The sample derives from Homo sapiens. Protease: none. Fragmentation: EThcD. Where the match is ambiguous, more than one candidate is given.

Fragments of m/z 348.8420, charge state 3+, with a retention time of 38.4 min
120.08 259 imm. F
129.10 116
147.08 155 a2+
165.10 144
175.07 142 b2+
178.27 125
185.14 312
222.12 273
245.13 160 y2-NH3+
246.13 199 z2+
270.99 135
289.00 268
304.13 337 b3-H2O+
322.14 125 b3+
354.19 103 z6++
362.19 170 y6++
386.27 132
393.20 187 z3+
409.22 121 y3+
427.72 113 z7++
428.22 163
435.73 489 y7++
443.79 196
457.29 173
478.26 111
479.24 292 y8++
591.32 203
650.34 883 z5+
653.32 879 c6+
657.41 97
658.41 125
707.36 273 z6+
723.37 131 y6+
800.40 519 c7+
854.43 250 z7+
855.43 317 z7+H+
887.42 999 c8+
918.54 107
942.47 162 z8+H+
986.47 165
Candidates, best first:
  SSFGEKFSR (99%)
Modified residues: none
Bonds covered: 7 of 8
Protein: Mediator of RNA polymerase II transcription subunit 16 (MED16, Q9Y2X0)
Protein positions: 153-161